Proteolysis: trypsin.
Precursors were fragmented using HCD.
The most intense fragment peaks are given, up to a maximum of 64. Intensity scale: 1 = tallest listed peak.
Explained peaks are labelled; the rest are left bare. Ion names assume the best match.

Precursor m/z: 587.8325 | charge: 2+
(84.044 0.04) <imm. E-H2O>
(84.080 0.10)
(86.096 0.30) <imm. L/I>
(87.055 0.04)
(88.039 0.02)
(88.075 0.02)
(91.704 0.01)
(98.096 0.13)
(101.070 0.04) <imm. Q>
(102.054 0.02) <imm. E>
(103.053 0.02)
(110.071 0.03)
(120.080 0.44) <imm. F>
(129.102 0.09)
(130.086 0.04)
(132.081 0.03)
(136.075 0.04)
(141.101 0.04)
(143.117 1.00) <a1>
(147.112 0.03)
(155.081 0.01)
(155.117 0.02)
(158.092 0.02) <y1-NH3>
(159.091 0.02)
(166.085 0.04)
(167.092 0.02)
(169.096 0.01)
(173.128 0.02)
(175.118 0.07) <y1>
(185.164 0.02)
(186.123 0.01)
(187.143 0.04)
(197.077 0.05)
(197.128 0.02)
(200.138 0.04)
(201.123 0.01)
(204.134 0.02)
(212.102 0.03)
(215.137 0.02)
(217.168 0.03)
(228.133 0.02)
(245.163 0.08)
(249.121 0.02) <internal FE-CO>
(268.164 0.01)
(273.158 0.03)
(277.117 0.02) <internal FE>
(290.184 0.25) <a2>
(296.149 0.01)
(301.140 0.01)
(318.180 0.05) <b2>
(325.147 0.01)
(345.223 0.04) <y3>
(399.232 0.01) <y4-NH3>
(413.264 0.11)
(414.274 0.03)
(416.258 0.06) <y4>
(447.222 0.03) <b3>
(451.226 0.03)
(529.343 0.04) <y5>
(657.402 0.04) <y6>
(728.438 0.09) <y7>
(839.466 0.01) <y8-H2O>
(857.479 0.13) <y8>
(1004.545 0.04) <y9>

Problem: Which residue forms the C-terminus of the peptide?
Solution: Arginine [R].

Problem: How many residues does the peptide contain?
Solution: 10 amino acid residues.

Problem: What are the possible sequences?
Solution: [Carbamidomethyl]-IFEAQIAGLR
P(correct): 85%
Alternative assignments: anything else, probability 15%

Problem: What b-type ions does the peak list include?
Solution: b2 and b3.

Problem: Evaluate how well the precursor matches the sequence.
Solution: The deviation from the calculated m/z of 587.8326 is -0.1 ppm.

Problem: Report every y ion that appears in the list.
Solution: y1, y3, y4, y5, y6, y7, y8 and y9.